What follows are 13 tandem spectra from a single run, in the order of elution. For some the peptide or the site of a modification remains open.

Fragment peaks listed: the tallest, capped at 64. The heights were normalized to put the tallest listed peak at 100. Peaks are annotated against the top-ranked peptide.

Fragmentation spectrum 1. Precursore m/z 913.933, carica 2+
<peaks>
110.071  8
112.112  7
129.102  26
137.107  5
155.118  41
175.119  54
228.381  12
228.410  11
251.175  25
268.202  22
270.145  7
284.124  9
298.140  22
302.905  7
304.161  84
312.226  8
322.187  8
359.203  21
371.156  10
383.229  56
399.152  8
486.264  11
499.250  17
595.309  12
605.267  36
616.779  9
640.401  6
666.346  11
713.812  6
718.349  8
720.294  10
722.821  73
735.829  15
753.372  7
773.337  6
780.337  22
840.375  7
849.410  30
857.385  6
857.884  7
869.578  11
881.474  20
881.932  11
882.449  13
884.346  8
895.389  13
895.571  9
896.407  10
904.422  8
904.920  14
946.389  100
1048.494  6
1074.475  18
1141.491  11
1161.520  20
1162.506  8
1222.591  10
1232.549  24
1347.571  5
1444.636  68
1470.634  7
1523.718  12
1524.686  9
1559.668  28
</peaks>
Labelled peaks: 175.119 (y1 +R); 304.161 (y2 +E); 605.267 (y4 +WD); 720.294 (y5 +D); 946.389 (y7 +PE); 1074.475 (y8 +K); 1161.520 (y9 +S); 1232.549 (y10 +A); 616.779 (y10++); 1347.571 (y11 +D); 1444.636 (y12 +P); 722.821 (y12++); 1559.668 (y13 +D); 780.337 (y13++); 268.202 (b2 +[Delta:H(2)C(2)]-IK); 383.229 (b3 +D); 595.309 (b5 +PD); 666.346 (b6 +A); 753.372 (b7 +S); 881.474 (b8 +K); 1222.591 (b11 +PED); 713.812 (y12-H2O++); 251.175 (b2-NH3); 112.112 (a1); 904.920 (parent-H2O++); 284.124 (internal-PDA); 371.156 (internal-PDAS); 399.152 (internal-DPDA); 499.250 (internal-PDASK)
Suggested sequence: [Delta:H(2)C(2)]-IKDPDASKPEDWDER
How sure: moderate
Runners-up: n/a
Observed mass: 1825.851 Da

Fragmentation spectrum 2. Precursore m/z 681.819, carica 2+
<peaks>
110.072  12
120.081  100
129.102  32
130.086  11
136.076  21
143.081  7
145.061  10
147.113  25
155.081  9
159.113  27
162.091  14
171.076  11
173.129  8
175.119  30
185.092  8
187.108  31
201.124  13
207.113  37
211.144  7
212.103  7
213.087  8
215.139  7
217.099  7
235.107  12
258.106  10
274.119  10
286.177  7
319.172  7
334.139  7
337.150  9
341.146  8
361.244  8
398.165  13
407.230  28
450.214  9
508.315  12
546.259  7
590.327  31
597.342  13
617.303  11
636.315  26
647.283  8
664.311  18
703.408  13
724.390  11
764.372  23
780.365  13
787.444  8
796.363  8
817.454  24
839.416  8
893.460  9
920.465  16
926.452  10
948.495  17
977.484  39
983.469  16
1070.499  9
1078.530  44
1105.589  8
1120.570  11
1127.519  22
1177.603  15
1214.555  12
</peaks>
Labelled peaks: 175.119 (y1 +R); 546.259 (y5); 617.303 (y6 +A); 780.365 (y7 +Y); 213.087 (b2 +[Delta:H(2)C(2)]-DA); 341.146 (b3 +Q); 185.092 (a2); 136.076 (Y immonium)
Suggested sequence: [Delta:H(2)C(2)]-DAQELYAAGENR
How sure: very weak
Runners-up: n/a
Observed mass: 1361.623 Da

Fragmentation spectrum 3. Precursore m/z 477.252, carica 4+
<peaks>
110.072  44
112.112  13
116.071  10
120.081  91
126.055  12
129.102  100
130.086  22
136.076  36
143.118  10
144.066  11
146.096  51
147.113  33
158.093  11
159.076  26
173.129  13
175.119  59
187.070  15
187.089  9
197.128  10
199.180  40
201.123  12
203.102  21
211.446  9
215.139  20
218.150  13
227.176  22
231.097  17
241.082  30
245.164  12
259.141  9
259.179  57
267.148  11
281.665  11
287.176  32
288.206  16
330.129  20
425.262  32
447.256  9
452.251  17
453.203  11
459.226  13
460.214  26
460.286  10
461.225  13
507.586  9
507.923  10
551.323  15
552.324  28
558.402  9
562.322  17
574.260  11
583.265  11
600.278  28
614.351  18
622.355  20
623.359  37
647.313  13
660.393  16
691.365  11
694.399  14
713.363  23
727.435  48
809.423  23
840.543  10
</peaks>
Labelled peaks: 175.119 (y1 +R); 288.206 (y2 +L); 425.262 (y3 +H); 562.322 (y4 +H); 281.665 (y4++); 691.365 (y5 +E); 461.225 (y7++ +TE); 583.265 (y9++ +ED); 647.313 (y10++ +K); 507.586 (y13+++ +GGI); 287.176 (b2 +[Delta:H(2)C(2)]-IF); 158.093 (y1-NH3); 574.260 (y9-H2O++); 112.112 (a1); 259.179 (a2); 110.072 (H immonium); 120.081 (F immonium); 507.923 (y13+++ M+1)
Suggested sequence: [Delta:H(2)C(2)]-IFVGGIKEDTEEHHLR
How sure: weak
Runners-up: [Delta:H(2)C(2)]-LFVGGIKEDTEEHHLR (weak)
These differ only by I and L, which have the same mass.
Observed mass: 1904.979 Da

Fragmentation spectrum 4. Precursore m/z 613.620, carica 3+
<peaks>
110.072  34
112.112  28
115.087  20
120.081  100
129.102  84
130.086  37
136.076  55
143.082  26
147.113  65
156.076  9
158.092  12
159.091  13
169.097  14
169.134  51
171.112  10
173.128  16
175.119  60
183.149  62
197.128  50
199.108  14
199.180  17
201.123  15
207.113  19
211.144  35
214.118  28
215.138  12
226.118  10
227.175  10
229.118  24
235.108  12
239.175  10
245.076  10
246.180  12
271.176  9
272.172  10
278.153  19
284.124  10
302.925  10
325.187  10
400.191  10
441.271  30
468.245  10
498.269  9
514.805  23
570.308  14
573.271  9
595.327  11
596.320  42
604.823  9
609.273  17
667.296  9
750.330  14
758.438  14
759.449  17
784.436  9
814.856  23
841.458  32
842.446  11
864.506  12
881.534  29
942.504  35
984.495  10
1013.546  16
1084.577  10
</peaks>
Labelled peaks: 147.113 (y1 +K); 278.153 (y2 +M); 750.330 (y13++); 814.856 (y14++ +E); 211.144 (b2 +[Delta:H(2)C(2)]-LA); 468.245 (b4 +EQ); 609.273 (b10++); 129.102 (y1-H2O); 130.086 (y1-NH3); 112.112 (a1); 183.149 (a2); 214.118 (internal-AAA); 136.076 (Y immonium)
Suggested sequence: [Delta:H(2)C(2)]-LAEQAERYDDMAAAMK
How sure: very weak
Runners-up: n/a
Observed mass: 1837.838 Da

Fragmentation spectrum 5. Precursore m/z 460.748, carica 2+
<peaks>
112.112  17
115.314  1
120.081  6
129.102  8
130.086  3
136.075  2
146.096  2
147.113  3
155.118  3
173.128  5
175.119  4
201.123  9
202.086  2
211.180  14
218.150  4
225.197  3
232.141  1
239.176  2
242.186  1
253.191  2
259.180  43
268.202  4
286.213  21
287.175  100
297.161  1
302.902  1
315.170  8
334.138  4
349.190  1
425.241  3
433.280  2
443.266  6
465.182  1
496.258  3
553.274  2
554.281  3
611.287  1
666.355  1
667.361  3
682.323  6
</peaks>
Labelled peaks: 147.113 (y1 +K); 218.150 (y2 +A); 349.190 (y3 +M); 496.258 (y4 +F); 611.287 (y5 +D); 682.323 (y6 +A); 239.176 (b2 +[Delta:H(2)C(2)]-LV); 425.241 (b4 +AD); 129.102 (y1-H2O); 130.086 (y1-NH3); 201.123 (y2-NH3); 112.112 (a1); 211.180 (a2); 334.138 (internal-ADF); 465.182 (internal-ADFM); 120.081 (F immonium)
Suggested sequence: [Delta:H(2)C(2)]-LVADFMAK
How sure: moderate
Runners-up: n/a
Observed mass: 919.481 Da

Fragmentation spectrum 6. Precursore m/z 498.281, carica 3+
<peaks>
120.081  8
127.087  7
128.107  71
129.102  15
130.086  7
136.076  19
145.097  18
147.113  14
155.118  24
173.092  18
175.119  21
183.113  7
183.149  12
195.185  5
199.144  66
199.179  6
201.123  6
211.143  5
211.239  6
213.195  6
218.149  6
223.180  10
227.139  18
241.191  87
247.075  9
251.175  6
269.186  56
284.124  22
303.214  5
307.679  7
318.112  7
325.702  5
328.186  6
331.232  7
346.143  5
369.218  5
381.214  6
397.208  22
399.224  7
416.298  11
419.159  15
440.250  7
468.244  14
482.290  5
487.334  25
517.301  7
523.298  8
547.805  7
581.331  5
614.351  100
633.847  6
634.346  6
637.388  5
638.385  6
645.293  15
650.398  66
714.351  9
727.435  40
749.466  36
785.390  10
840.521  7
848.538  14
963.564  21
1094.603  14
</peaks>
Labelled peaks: 175.119 (y1 +R); 303.214 (y2 +K); 416.298 (y3 +L); 487.334 (y4 +A); 650.398 (y5 +Y); 325.702 (y5++); 749.466 (y6 +V); 848.538 (y7 +V); 963.564 (y8 +D); 482.290 (y8++); 1094.603 (y9 +M); 547.805 (y9++); 633.847 (y11++ +TA); 227.139 (b2 +[Delta:H(2)C(2)]-TV); 328.186 (b3 +T); 399.224 (b4 +A); 645.293 (b6 +MD); 381.214 (b4-H2O); 199.144 (a2); 318.112 (internal-AMD); 346.143 (internal-MDV); 419.159 (internal-TAMD); 136.076 (Y immonium); 634.346 (y11++ M+1)
Suggested sequence: [Delta:H(2)C(2)]-TVTAMDVVYALKR
How sure: moderate
Runners-up: n/a
Observed mass: 1491.821 Da

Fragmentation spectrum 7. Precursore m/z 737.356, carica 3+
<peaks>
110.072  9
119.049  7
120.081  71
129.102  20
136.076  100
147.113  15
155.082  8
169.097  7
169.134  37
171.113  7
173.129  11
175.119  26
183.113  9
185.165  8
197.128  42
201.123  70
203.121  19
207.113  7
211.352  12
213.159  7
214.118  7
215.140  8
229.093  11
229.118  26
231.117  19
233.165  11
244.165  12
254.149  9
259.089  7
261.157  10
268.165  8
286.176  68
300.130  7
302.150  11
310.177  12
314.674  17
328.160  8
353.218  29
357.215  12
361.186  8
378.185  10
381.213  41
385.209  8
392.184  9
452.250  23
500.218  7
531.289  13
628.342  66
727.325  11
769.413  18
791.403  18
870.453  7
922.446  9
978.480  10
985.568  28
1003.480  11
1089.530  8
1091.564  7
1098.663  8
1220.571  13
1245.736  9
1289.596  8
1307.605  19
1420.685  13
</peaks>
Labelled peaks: 175.119 (y1 +R); 361.186 (y3 +AD); 531.289 (y5 +GI); 628.342 (y6 +P); 314.674 (y6++); 791.403 (y7 +Y); 922.446 (y8 +M); 1220.571 (y12); 1307.605 (y13 +S); 1420.685 (y14 +L); 229.118 (b2 +DL); 392.184 (b3 +Y); 1289.596 (y13-H2O); 201.123 (a2); 268.165 (internal-PGI); 300.130 (internal-ANN); 328.160 (internal-NNV); 357.215 (internal-VLSG); 136.076 (Y immonium)
Suggested sequence: DLYANNVLSGGT[Dehydrated]TMYPGIADR
How sure: weak
Runners-up: DLYANNVLSGGTT[Dehydrated]MYPGIADR (weak)
Positional isomers that this scan does not fully resolve.
Observed mass: 2209.046 Da

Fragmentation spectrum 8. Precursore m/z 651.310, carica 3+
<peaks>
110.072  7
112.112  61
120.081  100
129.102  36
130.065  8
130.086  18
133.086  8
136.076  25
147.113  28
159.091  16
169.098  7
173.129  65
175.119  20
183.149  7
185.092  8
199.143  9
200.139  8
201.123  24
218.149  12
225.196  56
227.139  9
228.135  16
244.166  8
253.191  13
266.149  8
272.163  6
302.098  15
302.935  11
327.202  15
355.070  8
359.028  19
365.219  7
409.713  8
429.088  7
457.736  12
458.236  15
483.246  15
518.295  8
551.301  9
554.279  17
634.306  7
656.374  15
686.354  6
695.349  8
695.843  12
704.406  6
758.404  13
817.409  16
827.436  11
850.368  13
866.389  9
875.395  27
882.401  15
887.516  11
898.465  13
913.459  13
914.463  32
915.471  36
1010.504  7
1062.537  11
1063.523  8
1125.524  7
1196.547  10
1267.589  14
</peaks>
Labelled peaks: 147.113 (y1 +K); 218.149 (y2 +A); 365.219 (y3 +F); 551.301 (y4 +W); 882.401 (y7 +SDE); 1010.504 (y8 +K); 1125.524 (y9 +D); 1196.547 (y10 +A); 1267.589 (y11 +A); 634.306 (y11++); 850.368 (y15++); 253.191 (b2 +[Delta:H(2)C(2)]-LL); 483.246 (b4 +DD); 554.279 (b5 +A); 129.102 (y1-H2O); 130.086 (y1-NH3); 200.139 (y2-H2O); 201.123 (y2-NH3); 112.112 (a1); 225.196 (a2); 302.098 (internal-DDA); 120.081 (F immonium); 159.091 (W immonium)
Suggested sequence: [Delta:H(2)C(2)]-LLDDAMAADKSDEWFAK
How sure: strong
Runners-up: n/a
Calculated mass: 1950.9033 Da
Protein: Glyoxalase domain-containing protein 4 (GLOD4, Q9HC38)
Organism: Homo sapiens
Observed mass: 1950.908 Da
Residues the ladder does not order: L1-L2, S11-E13

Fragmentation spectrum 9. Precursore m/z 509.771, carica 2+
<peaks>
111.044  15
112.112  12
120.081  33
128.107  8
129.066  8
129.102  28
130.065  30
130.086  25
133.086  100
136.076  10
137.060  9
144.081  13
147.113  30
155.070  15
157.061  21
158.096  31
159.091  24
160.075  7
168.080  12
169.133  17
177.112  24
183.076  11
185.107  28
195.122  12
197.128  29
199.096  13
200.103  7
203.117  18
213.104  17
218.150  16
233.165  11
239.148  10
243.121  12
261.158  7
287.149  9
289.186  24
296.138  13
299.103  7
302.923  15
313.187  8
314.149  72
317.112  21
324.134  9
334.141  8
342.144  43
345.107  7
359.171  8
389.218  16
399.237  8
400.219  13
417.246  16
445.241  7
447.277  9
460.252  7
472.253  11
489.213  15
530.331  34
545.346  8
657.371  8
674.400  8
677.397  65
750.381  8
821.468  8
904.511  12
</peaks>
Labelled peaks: 147.113 (y1 +K); 218.150 (y2 +A); 289.186 (y3 +A); 417.246 (y4 +Q); 530.331 (y5 +L); 677.397 (y6 +F); 342.144 (b2 +[Delta:H(2)C(2)]-EW); 489.213 (b3 +F); 129.102 (y1-H2O); 130.086 (y1-NH3); 399.237 (y4-H2O); 400.219 (y4-NH3); 324.134 (b2-H2O); 314.149 (a2); 313.187 (internal-LQA); 389.218 (internal-FLQ); 460.252 (internal-FLQA); 120.081 (F immonium); 159.091 (W immonium)
Suggested sequence: [Delta:H(2)C(2)]-EWFLQAAK
How sure: strong
Runners-up: n/a
Calculated mass: 1017.5284 Da
Protein: Glucose-6-phosphate isomerase (GPI, P06744)
Organism: Homo sapiens
Observed mass: 1017.527 Da
Residues the ladder does not order: E1-W2

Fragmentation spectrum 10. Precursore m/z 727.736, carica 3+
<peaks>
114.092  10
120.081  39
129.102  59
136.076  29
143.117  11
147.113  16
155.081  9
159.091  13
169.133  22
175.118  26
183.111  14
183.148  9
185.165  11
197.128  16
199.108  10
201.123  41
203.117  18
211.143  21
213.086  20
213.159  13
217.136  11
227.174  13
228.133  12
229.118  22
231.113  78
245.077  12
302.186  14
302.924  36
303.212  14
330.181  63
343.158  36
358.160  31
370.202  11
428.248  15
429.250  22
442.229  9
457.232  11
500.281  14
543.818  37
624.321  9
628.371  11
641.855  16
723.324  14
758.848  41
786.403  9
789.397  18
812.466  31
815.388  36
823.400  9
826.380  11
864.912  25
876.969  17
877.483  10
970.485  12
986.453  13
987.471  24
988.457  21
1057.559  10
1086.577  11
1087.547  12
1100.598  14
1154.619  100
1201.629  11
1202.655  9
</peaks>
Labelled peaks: 175.118 (y1 +R); 812.466 (y7); 1057.559 (y10 +SSA); 1154.619 (y11 +P); 641.855 (y12++ +K); 876.969 (y16++); 231.113 (b2 +[Delta:H(2)C(2)]-FG); 330.181 (b3 +V); 429.250 (b4 +V); 786.403 (b7 +LDE); 203.117 (a2); 302.186 (a3); 343.158 (internal-PSSA); 358.160 (internal-LDE); 442.229 (internal-ELQA); 457.232 (internal-VLDE); 120.081 (F immonium)
Suggested sequence: [Delta:H(2)C(2)]-FGVVLDEIKPSSAPELQAVR
How sure: weak
Runners-up: n/a
Observed mass: 2180.186 Da

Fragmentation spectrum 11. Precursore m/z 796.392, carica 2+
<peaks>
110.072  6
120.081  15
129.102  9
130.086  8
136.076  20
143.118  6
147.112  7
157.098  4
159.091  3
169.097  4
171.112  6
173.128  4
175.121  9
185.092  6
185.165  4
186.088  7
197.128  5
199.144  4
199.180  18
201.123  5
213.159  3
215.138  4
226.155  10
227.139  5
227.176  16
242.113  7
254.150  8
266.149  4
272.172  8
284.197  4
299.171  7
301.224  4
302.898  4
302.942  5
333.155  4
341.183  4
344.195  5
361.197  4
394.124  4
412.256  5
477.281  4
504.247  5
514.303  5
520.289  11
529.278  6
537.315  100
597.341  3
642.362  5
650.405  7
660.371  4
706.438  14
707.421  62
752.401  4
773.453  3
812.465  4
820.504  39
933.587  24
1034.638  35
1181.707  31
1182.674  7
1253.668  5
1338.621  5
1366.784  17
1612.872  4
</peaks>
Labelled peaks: nothing assigned
Suggested sequence: no confident match
Observed mass: 1590.769 Da

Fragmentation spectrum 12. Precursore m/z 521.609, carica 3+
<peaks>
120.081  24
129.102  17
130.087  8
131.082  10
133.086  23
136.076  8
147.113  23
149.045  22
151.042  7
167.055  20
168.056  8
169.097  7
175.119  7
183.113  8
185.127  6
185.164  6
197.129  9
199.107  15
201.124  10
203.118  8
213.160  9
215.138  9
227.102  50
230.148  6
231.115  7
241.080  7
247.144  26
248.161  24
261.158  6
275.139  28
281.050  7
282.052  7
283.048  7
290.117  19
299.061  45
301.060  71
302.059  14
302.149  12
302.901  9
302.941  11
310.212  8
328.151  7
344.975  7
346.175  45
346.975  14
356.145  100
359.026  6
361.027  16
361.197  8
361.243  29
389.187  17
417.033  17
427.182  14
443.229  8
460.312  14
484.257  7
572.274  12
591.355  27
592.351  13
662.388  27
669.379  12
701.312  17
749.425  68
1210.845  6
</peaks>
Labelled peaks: 147.113 (y1 +K); 248.161 (y2 +T); 361.243 (y3 +L); 460.312 (y4 +V); 591.355 (y5 +M); 662.388 (y6 +A); 749.425 (y7 +S); 275.139 (b2 +[Delta:H(2)C(2)]-TF); 346.175 (b3 +A); 443.229 (b4 +P); 572.274 (b5 +E); 701.312 (b6 +E); 129.102 (y1-H2O); 130.087 (y1-NH3); 230.148 (y2-H2O); 247.144 (a2); 290.117 (internal-SAM); 356.145 (internal-PEE); 389.187 (internal-SAMV); 427.182 (internal-APEE); 120.081 (F immonium)
Suggested sequence: [Delta:H(2)C(2)]-TFAPEEISAMVLTK
How sure: strong
Runners-up: n/a
Calculated mass: 1561.8062 Da
Protein: Endoplasmic reticulum chaperone BiP (HSPA5, P11021)
Organism: Homo sapiens
Observed mass: 1561.805 Da
Residues the ladder does not order: T1-F2

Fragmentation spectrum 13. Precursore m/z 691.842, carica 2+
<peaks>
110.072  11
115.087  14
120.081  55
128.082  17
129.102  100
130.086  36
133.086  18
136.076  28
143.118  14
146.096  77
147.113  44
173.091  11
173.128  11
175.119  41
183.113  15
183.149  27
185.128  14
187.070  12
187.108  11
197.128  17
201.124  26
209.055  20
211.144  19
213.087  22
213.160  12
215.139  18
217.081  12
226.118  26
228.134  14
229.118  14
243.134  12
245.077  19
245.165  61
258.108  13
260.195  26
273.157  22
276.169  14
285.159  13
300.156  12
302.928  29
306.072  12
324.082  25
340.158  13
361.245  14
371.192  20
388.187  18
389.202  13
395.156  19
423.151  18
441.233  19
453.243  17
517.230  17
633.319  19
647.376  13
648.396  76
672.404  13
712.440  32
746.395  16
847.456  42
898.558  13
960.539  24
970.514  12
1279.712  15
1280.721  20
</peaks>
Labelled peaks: 175.119 (y1 +R); 633.319 (y5); 746.395 (y6 +L); 847.456 (y7 +T); 960.539 (y8 +L); 209.055 (b2 +E[Cation:Na]G); 324.082 (b3 +D); 423.151 (b4 +V); 306.072 (b3-H2O); 395.156 (a4)
Suggested sequence: EGDVLTLLESER with a sodium ion in place of a proton (+21.982 Da); the site is not settled
How sure: weak
Runners-up: n/a
Observed mass: 1381.669 Da

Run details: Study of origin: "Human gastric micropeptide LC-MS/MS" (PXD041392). The sample under study is from Homo sapiens. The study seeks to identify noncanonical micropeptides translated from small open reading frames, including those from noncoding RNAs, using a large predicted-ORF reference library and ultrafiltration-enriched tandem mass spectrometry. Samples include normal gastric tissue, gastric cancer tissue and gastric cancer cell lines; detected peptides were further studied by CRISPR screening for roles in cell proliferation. Conditions of this sample: extract: 3-10 kDa ultrafiltration fraction. For digestion, trypsin was used. Precursors were fragmented using HCD; instrument: Orbitrap Fusion Lumos.